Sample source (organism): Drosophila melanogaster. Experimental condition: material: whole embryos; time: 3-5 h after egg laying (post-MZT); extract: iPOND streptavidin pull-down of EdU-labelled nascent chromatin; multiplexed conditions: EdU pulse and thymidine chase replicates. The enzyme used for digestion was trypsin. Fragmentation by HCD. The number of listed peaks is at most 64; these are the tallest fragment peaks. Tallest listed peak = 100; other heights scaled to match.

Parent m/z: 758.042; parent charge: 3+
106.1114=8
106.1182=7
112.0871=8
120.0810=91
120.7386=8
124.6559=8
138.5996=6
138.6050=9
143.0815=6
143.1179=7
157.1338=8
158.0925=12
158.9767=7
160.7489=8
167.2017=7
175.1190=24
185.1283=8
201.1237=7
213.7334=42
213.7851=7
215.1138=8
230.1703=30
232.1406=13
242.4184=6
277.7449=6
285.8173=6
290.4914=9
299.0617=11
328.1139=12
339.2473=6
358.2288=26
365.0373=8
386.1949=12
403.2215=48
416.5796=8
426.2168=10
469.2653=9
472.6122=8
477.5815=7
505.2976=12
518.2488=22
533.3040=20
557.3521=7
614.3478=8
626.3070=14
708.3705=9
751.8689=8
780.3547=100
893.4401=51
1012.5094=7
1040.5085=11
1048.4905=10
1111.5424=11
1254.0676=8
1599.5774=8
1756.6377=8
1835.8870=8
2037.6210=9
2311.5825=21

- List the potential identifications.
  [+229.1629]-QFC[+57.0215]DLFALAAEEDTTVGR - 0.99

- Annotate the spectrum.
  * 112.09 = imm(R-17)
* 120.08 = imm(F)
* 143.08 = int. AA
* 157.13 = int. AL-28
* 158.09 = y1-17
* 175.12 = y1
* 185.13 = int. AL
* 201.12 = int. TV
* 215.11 = y2-17
* 230.17 = whole tag
* 232.14 = y2
* 358.23 = b1
* 505.30 = b2
* 533.30 = y5
* 780.35 = b4
* 893.44 = b5
* 1012.51 = a6
* 1040.51 = b6
* 1048.49 = y10
* 1111.54 = b7

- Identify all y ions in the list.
  y1, y2, y5 and y10.

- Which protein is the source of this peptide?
  Integrator complex subunit 3 (IntS3, Q7PLS8), residues 986 to 1003.